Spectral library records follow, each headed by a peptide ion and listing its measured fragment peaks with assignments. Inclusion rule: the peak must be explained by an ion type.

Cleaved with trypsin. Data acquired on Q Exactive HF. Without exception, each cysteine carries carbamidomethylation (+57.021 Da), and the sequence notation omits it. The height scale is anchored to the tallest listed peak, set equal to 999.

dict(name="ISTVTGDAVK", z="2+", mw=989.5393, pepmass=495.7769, mzs=[72.08, 74.06, 84.08, 86.10, 88.04, 129.10, 130.09, 141.07, 147.11, 159.08, 171.08, 173.13, 183.11, 187.07, 189.09, 201.12, 244.09, 246.18, 274.10, 284.16, 317.22, 345.14, 386.71, 432.25, 489.27, 590.31, 689.38, 790.43, 877.46], intensities=[141, 96, 87, 999, 14, 128, 69, 20, 129, 19, 21, 267, 67, 23, 14, 143, 24, 52, 47, 75, 74, 71, 34, 21, 70, 207, 63, 77, 69], ion=["imm(V)", "imm(T)", "imm(K-NH3)", "imm(L/I)", "imm(D)", "y1-H2O", "y1-NH3", "int(TG-H2O)", "y1", "int(TG)", "int(ST-H2O)", "a2", "b2-H2O", "int(DA)", "int(ST)", "b2", "int(GDA)", "y2", "int(TGD)", "b3-H2O", "y3", "int(TGDA)", "y8-H2O 2+", "y4", "y5", "y6", "y7", "y8", "y9"])
Reliability: almost certain

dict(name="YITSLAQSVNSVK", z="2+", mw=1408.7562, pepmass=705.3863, mzs=[101.07, 129.10, 130.09, 136.08, 147.11, 171.08, 173.13, 185.13, 187.14, 189.09, 197.13, 200.10, 201.12, 214.12, 215.14, 246.18, 249.16, 277.15, 283.14, 284.16, 301.15, 302.17, 333.21, 360.19, 373.21, 378.20, 429.21, 430.23, 447.25, 546.33, 633.36, 744.39, 761.42, 832.45, 945.54, 1032.56, 1133.62], intensities=[78, 318, 113, 995, 207, 49, 63, 38, 61, 58, 75, 46, 103, 38, 97, 53, 999, 376, 38, 148, 56, 52, 72, 38, 37, 64, 59, 45, 137, 56, 196, 70, 120, 370, 82, 123, 275], ion=["imm(Q)", "y1-H2O", "y1-NH3", "imm(Y)", "y1", "int(TS-H2O)", "int(SL-CO)", "int(LA)", "int(IT-CO)", "int(TS)", "int(IT-H2O)", "int(AQ)", "int(SL)", "int(VN)", "int(IT)", "y2", "a2", "b2", "int(SVN-H2O)", "int(ITS-H2O)", "int(SVN)", "int(ITS)", "y3", "b3-H2O", "int(TSLA)", "b3", "int(QSVN)", "y4-NH3", "y4", "y5", "y6", "y7-NH3", "y7", "y8", "y9", "y10", "y11"])
Reliability: almost certain

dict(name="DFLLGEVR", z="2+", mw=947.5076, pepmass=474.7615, mzs=[72.08, 86.10, 88.04, 102.06, 112.09, 120.08, 158.09, 171.11, 175.12, 187.07, 199.18, 227.17, 235.11, 245.09, 257.16, 263.10, 274.19, 286.14, 300.16, 376.19, 399.22, 403.23, 443.22, 460.25, 556.31, 573.33, 686.42], intensities=[61, 477, 29, 13, 11, 176, 31, 17, 158, 31, 77, 22, 999, 20, 63, 478, 311, 17, 38, 50, 13, 17, 30, 384, 24, 425, 226], ion=["imm(V)", "imm(L/I)", "a1", "imm(E)", "imm(R-NH3)", "imm(F)", "y1-NH3", "int(LG)", "y1", "int(GE)", "int(LL-CO)", "int(LL)", "a2", "b2-H2O", "y2-NH3", "b2", "y2", "int(GEV)", "int(LGE)", "b3", "int(LGEV)", "y3", "y4-NH3", "y4", "y5-NH3", "y5", "y6"])
Reliability: almost certain

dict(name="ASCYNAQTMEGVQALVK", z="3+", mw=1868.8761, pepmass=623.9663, mzs=[129.10, 130.09, 131.08, 133.04, 136.08, 147.11, 159.08, 246.18, 285.16, 301.10, 313.19, 319.11, 356.19, 359.27, 430.30, 438.14, 509.18, 541.33, 558.37, 596.21, 650.22, 667.25, 714.45, 843.49, 974.54, 1075.57], intensities=[725, 390, 259, 492, 828, 705, 380, 441, 320, 515, 246, 257, 415, 253, 436, 286, 183, 182, 393, 381, 192, 313, 999, 961, 284, 219], ion=["y1-H2O", "y1-NH3", "a2", "imm(C(cam))", "imm(Y)", "y1", "b2", "y2", "int(GVQ)", "b3-H2O", "int(QAL)", "b3", "int(GVQA)", "y3", "y4", "int(CYN)", "int(CYNA)", "y5-NH3", "y5", "b5", "b6-NH3", "b6", "y7", "y8", "y9", "y10"])
Reliability: almost certain

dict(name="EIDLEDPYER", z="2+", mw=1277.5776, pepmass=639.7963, mzs=[102.06, 136.08, 158.09, 175.12, 185.09, 201.12, 213.09, 215.14, 225.12, 229.12, 233.13, 243.13, 261.12, 304.16, 358.16, 450.20, 547.25, 564.28, 679.30, 790.33, 808.35, 921.43, 1036.45], intensities=[255, 85, 15, 182, 31, 187, 119, 503, 162, 81, 14, 71, 16, 16, 79, 14, 58, 999, 125, 40, 125, 68, 172], ion=["a1", "imm(Y)", "y1-NH3", "y1", "int(DP-CO)", "int(ID-CO)", "int(DP)", "a2", "b2-H2O", "int(ID)", "int(PY-CO)", "b2", "int(PY)", "y2", "b3", "y3-NH3", "y4-NH3", "y4", "y5", "y6-H2O", "y6", "y7", "y8"])
Reliability: almost certain